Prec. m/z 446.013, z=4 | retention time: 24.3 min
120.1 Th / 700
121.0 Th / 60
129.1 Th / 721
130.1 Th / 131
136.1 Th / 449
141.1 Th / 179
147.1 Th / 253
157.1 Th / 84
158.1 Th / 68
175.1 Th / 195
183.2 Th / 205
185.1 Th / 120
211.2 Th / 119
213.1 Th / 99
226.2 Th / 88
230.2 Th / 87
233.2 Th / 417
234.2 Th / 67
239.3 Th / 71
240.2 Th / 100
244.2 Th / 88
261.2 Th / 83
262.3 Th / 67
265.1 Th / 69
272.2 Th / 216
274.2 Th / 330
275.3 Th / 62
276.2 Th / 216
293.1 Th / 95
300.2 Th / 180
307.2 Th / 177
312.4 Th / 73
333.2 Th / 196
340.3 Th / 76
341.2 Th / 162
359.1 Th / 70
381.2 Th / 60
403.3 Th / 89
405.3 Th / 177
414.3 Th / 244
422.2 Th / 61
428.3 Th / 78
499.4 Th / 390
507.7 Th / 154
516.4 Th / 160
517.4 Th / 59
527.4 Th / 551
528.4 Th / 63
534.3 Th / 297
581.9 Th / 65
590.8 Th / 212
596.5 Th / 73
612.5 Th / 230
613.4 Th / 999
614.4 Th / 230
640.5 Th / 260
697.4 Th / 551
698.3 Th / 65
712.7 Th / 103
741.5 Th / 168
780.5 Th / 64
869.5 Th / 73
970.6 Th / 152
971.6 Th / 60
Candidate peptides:
1. IFPDKPITQKPLEVR [0.99]
Modifications: none
Chemical formula: C83H137N21O22
Intensity explained: 39%
Bonds covered: 11 of 14
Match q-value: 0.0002
Protein match: Large ribosomal subunit protein uL16 (rplP, P57584)
Residues: 67-81
Measured neutral mass: 1780.023 Da
Residues whose order the peaks leave open: I1-F2, D4-K5, P6-I7
Marked peaks: immonium F 120.1, y1-H2O 157.1, y1 175.1, a2 233.2, b2 261.2, y2 274.2, y5^2 307.2, b3-H2O 340.3, y3 403.3, y13^3 507.7, y4 516.4, y4 iso1 517.4, y10-H2O^2 581.9, y10^2 590.8, y5-NH3 596.5, y5 613.4, y5 iso1 614.4, y12^2 712.7, y6 741.5, y7 869.5, y8 970.6, y8 iso1 971.6

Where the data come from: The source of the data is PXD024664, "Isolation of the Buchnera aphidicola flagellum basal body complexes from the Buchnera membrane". Source organism: Buchnera aphidicola str. APS (Acyrthosiphon pisum). Experimental condition: strain: APS (symbiont of Acyrthosiphon pisum); material: Buchnera cells isolated from pea aphids; host: Acyrthosiphon pisum line LSR1, 4th instar. The protein sample was treated with trypsin for digestion. Data acquired on Orbitrap Fusion. The fragment scans are low resolution (about ±0.5 m/z).